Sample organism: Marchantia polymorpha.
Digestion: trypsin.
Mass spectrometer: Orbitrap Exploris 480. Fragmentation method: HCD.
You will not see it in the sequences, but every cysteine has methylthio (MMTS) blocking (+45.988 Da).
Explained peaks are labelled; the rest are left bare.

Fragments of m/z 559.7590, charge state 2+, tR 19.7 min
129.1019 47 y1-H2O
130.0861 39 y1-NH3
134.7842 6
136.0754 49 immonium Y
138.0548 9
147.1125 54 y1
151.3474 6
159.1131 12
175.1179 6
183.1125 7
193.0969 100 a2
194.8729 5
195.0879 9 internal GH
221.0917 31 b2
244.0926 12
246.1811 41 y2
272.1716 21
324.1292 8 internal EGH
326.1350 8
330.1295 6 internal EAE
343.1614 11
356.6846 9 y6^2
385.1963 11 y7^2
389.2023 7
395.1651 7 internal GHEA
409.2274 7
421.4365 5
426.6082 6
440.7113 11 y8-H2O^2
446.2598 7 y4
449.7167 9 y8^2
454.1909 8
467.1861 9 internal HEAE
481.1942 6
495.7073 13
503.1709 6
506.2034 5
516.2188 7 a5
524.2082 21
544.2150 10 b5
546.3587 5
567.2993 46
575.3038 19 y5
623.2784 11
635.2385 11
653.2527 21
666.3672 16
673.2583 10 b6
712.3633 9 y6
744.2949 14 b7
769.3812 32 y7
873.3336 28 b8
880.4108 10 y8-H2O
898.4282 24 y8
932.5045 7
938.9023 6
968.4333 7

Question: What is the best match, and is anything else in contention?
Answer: GYEGHEAEVK
ID confidence: secure

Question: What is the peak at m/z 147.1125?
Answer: m/z 147.1125 is identified as y1, representing the last residue (K), charge 1+.